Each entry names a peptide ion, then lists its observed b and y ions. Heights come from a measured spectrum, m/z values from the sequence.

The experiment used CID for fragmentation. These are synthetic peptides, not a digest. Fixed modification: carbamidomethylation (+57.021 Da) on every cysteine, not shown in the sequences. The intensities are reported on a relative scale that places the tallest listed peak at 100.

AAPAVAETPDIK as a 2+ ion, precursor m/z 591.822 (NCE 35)
240.1343 1 b3+
260.1969 2 y2+
311.1714 2 b4+
375.2238 1 y3+
410.2398 8 b5+
436.7398 1 y8++
472.2584 11 y9++
472.2766 11 y4+
481.2769 5 b6+
520.7848 100 y10++
556.3033 1 y11++
573.3243 5 y5+
610.3195 3 b7+
702.3668 7 y6+
711.3672 9 b8+
773.4039 16 y7+
808.4199 1 b9+
872.4724 4 y8+
923.4469 1 b10+
943.5095 1 y9+
1036.5310 2 b11+
1040.5623 1 y10+

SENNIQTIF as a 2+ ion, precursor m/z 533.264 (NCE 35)
166.0863 72 y1+
217.0819 6 b2+
279.1703 21 y2+
331.1248 3 b3+
380.2180 40 y3+
445.1678 11 b4+
508.2766 100 y4+
558.2518 88 b5+
621.3607 8 y5+
686.3104 58 b6+
735.4036 4 y6+
787.3581 30 b7+
849.4465 3 y7+
900.4421 93 b8+
978.4891 1 y8+

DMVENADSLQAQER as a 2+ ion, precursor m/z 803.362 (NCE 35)
247.0747 13 b2+
304.1616 23 y2+
346.1431 12 b3+
416.2196 1 y7++
432.2201 28 y3+
473.7331 2 y8++
475.1857 11 b4+
503.2572 100 y4+
509.2516 1 y9++
566.2731 1 y10++
589.2286 7 b5+
630.7944 13 y11++
631.3158 98 y5+
660.2657 41 b6+
680.3286 46 y12++
744.3999 24 y6+
745.8488 8 y13++
775.2927 58 b7+
831.4319 45 y7+
862.3247 10 b8+
946.4589 66 y8+
975.4088 47 b9+
1017.4960 34 y9+
1103.4674 47 b10+
1131.5389 63 y10+
1174.5045 27 b11+
1260.5815 46 y11+
1302.5631 15 b12+
1359.6499 2 y12+
1431.6056 15 b13+
1490.6904 1 y13+

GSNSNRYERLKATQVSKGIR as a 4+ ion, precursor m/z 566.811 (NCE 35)
158.4447 1 y4+++
173.1159 1 y3++
175.1190 9 y1+
187.4553 1 y5+++
220.4781 1 y6+++
237.1634 3 y4++
259.1037 1 b3+
263.1643 4 y7+++
280.6794 15 y5++
288.2030 4 y2+
330.2136 12 y6++
345.2245 63 y3+
346.1357 12 b4+
355.5005 1 b9+++
363.2242 2 y10+++
394.2429 4 y7++
435.8935 1 b11+++
444.7667 8 y8++
452.9526 16 y12+++
459.5725 4 b12+++
460.1786 7 b5+
473.3195 57 y4+
480.2853 9 y9++
493.2551 10 b13+++
495.9669 4 y13+++
535.9412 17 b14+++
544.3328 28 y10++
550.3213 16 y14+++
560.3515 100 y5+
568.9641 1 b15+++
589.2891 15 b10++
597.9747 10 b16+++
600.8748 17 y11++
602.3550 7 y15+++
616.2798 5 b6+
640.6730 23 b17+++
653.3365 21 b11++
659.4199 64 y6+
659.6802 64 b18+++
669.3800 10 y17+++
678.9254 6 y12++
688.8551 26 b12++
697.3749 13 b19+++
707.3943 17 y18+++
736.4050 5 y19+++
739.3790 17 b13++
743.4467 7 y13++
779.3431 5 b7+
787.4785 8 y7+
803.4083 65 b14++
824.9783 5 y14++
852.9424 50 b15++
888.5261 18 y8+
896.4584 25 b16++
908.3857 10 b8+
959.5632 2 y9+
960.5059 2 b17++
989.0167 1 b18++
1064.4868 1 b9+
1087.6582 1 y10+
1177.5708 1 b10+
1200.7423 1 y11+
1305.6658 1 b11+

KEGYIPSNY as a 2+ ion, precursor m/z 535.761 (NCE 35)
182.0812 4 y1+
258.1448 1 b2+
296.1241 3 y2+
296.1605 3 b5++
315.1663 1 b3+
344.6869 1 b6++
383.1561 2 y3+
388.2029 1 b7++
445.2243 4 b8++
478.2296 13 b4+
480.2089 100 y4+
591.3137 100 b5+
593.2930 11 y5+
688.3665 3 b6+
756.3563 1 y6+
775.3985 5 b7+
813.3777 1 y7+
889.4414 13 b8+
942.4203 1 y8+

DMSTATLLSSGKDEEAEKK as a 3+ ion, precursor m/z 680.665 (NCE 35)
238.1474 1 y4++
247.0747 3 b2+
275.2078 1 y2+
334.1067 1 b3+
367.1900 1 y6++
404.2504 1 y3+
435.1544 1 b4+
475.2875 1 y4+
506.1915 1 b5+
517.2617 1 y9++
560.7776 1 y10++
596.7975 1 b12++
604.2937 5 y11++
604.3301 5 y5+
607.2392 1 b6+
654.3110 1 b13++
660.8357 3 y12++
717.3777 4 y13++
720.3232 1 b7+
733.3727 1 y6+
767.9016 9 y14++
783.3536 1 b15++
803.4202 16 y15++
818.8722 1 b16++
833.4073 2 b8+
848.3996 1 y7+
853.9440 15 y16++
883.3935 2 b17++
897.4600 100 y17++
920.4393 1 b9+
947.4409 2 b18++
962.9802 1 y18++
976.4946 1 y8+
1007.4714 1 b10+
1033.5160 1 y9+
1064.4928 1 b11+
1120.5481 1 y10+
1192.5878 1 b12+
1207.5801 1 y11+
1307.6147 1 b13+
1320.6642 1 y12+
1433.7482 1 y13+
1436.6573 1 b14+
1534.7959 1 y14+

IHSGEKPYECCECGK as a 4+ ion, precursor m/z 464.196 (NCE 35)
147.1128 7 y1+
182.5861 2 y3++
198.1055 1 b4++
204.1343 8 y2+
218.1186 2 b6+++
247.1074 2 y4++
250.4695 1 b7+++
251.1503 7 b2+
304.8240 1 b8+++
326.6743 8 b6++
327.1227 21 y5++
338.1823 8 b3+
347.8382 36 b9+++
364.1649 81 y3+
375.2007 1 b7++
395.2037 12 b4+
401.1817 75 b10+++
407.1380 68 y6++
444.1790 38 y10+++
454.5253 19 b11+++
456.7323 16 b8++
471.6593 8 y7++
487.1932 5 y11+++
493.2075 100 y4+
497.5395 59 b12+++
506.2003 11 y12+++
521.2536 91 b9++
524.2463 4 b5+
550.8831 19 b13+++
553.1910 4 y8++
569.8902 18 b14+++
580.8973 2 y14+++
601.2690 83 b10++
601.7174 83 y9++
652.3413 5 b6+
653.2382 47 y5+
665.7649 3 y10++
681.2843 35 b11++
730.2861 1 y11++
745.8056 9 b12++
749.3940 1 b7+
813.2688 6 y6+
825.8209 1 b13++
854.3316 1 b14++
942.3114 1 y7+
1041.5000 1 b9+

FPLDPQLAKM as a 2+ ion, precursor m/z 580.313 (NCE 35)
245.1284 14 b2+
278.1533 18 y2+
344.1965 10 y6++
349.1904 8 y3+
358.2125 6 b3+
401.7100 1 y7++
462.2745 7 y4+
473.2395 98 b4+
505.7871 31 b9++
506.7784 88 y9++
590.3331 2 y5+
687.3858 100 y6+
698.3508 7 b6+
802.4128 28 y7+
811.4349 18 b7+
882.4720 57 b8+
915.4968 39 y8+
1010.5670 17 b9+
1012.5496 6 y9+

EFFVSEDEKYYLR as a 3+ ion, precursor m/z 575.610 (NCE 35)
175.1190 4 y1+
226.1368 1 y3++
277.1183 3 b2+
288.2030 2 y2+
307.6685 1 y4++
424.1867 3 b3+
436.2372 2 y6++
451.2664 3 y3+
493.7507 4 y7++
523.2551 2 b4+
556.2507 3 b9++
558.2720 33 y8++
601.7880 100 y9++
610.2871 1 b5+
614.3297 4 y4+
651.3223 28 y10++
719.3141 5 b11++
724.8564 8 y11++
739.3297 3 b6+
742.4246 2 y5+
775.8561 4 b12++
798.3907 1 y12++
854.3567 1 b7+
871.4672 1 y6+
983.3993 1 b8+
986.4942 1 y7+
1111.4943 1 b9+

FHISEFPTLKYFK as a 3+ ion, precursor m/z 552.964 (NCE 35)
229.1259 1 y3++
243.1290 1 b4++
285.1346 60 b2+
293.1734 1 y4++
294.1812 2 y2+
349.7154 2 y5++
381.1845 1 b6++
398.2187 22 b3+
400.2393 1 y6++
429.7109 2 b7++
448.7657 29 y7++
457.2445 6 y3+
480.2347 1 b8++
485.2507 1 b4+
522.2999 54 y8++
536.7767 1 b9++
585.3395 5 y4+
600.8242 1 b10++
614.2933 17 b5+
630.3372 33 y10++
682.3559 2 b11++
686.8792 100 y11++
698.4236 5 y5+
755.4086 9 y12++
755.8901 9 b12++
761.3617 16 b6+
799.4713 7 y6+
858.4145 1 b7+
896.5240 17 y7+
959.4622 1 b8+
1043.5924 2 y8+
1072.5463 2 b9+
1172.6350 1 y9+
1200.6411 1 b10+
1259.6670 1 y10+

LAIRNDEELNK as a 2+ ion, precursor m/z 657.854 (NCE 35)
185.1284 1 b2+
261.1557 26 y2+
298.2125 1 b3+
342.1954 1 b6++
374.1796 25 y6++
374.2398 25 y3+
406.7167 1 b7++
431.2010 1 y7++
454.3136 9 b4+
471.2380 8 b8++
503.2824 22 y4+
509.2516 3 y8++
527.7800 4 b9++
565.7936 10 y9++
568.3566 5 b5+
601.3122 9 y10++
632.3250 42 y5+
683.3835 72 b6+
747.3519 3 y6+
812.4261 44 b7+
861.3948 8 y7+
941.4687 100 b8+
1017.4960 2 y8+
1054.5527 92 b9+
1130.5801 1 y9+
1168.5957 45 b10+
1201.6172 1 y10+

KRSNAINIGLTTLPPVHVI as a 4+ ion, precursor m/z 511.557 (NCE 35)
184.6183 1 y3++
186.4433 1 b5+++
224.1380 1 b6+++
231.1703 1 y2+
234.1525 1 y4++
262.1523 1 b7+++
279.1613 1 b5++
282.6788 1 y5++
285.2033 1 b2+
318.8542 1 b9+++
331.2052 49 y6++
335.7034 1 b6++
356.5489 1 b10+++
368.2292 1 y3+
372.2354 1 b3+
387.7473 4 y7++
390.2314 1 b11+++
392.7249 1 b7++
438.2711 1 y8++
467.2976 1 y4+
477.7776 1 b9++
488.7949 2 y9++
493.9596 7 b14+++
526.3105 1 b15+++
534.3196 4 b10++
545.3370 1 y10++
557.3154 1 b5+
559.3333 1 b16+++
564.3504 7 y5+
584.8435 6 b11++
630.3897 1 y12++
635.3673 41 b12++
638.0424 1 b18+++
639.0423 1 y18+++
661.4032 100 y6+
687.4112 1 y13++
691.9094 84 b13++
774.4872 2 y7+
779.4718 1 y15++
784.4424 1 b7+
788.9621 1 b15++
836.4932 1 y16++
838.4963 1 b16++
875.5349 1 y8+
880.0093 1 y17++
897.5265 1 b8+
907.0258 1 b17++
976.5826 1 y9+
1089.6666 1 y10+
1146.6881 1 y11+
1168.6797 1 b11+
1269.7274 1 b12+

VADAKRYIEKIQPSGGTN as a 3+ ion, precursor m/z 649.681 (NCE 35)
234.1084 2 y2+
243.1396 1 b5++
286.1397 3 b3+
291.1299 1 y3+
321.1901 1 b6++
348.1514 1 y4+
357.1768 1 b4+
435.1834 1 y5+
451.2405 1 y9++
459.2638 2 b8++
485.2718 1 b5+
523.7851 4 b9++
532.2361 25 y6+
572.3038 5 y11++
587.8326 18 b10++
641.3729 2 b6+
644.3746 2 b11++
653.8355 1 y12++
660.2947 2 y7+
708.4039 56 b12++
731.8860 5 y13++
756.9303 4 b13++
773.3788 2 y8+
795.9335 5 y14++
800.4463 22 b14++
804.4363 1 b7+
828.9570 18 b15++
831.4521 10 y15++
857.4678 29 b16++
888.9656 24 y16++
901.4738 3 y9+
907.9916 100 b17++
917.5203 4 b8+
924.4841 6 y17++
1030.5164 3 y10+
1046.5629 3 b9+
1143.6005 1 y11+
1174.6578 1 b10+
1287.7419 1 b11+
1415.8005 1 b12+

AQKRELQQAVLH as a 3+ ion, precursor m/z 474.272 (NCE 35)
156.0768 35 y1+
200.1030 9 b2+
269.1608 9 y2+
284.1661 1 y5++
307.1745 3 b5++
328.1979 1 b3+
348.1954 1 y6++
363.7165 4 b6++
368.2292 6 y3+
427.7458 8 b7++
439.2664 15 y4+
469.2587 3 y8++
484.2990 5 b4+
491.7751 8 b8++
527.2936 16 b9++
547.3093 14 y9++
567.3250 14 y5+
576.8278 49 b10++
611.3568 45 y10++
613.3416 5 b5+
633.3699 100 b11++
675.3860 1 y11++
695.3835 2 y6+
726.4257 6 b6+
808.4676 2 y7+
854.4843 5 b7+
937.5101 1 y8+
982.5428 1 b8+
1053.5800 1 b9+
1152.6484 1 b10+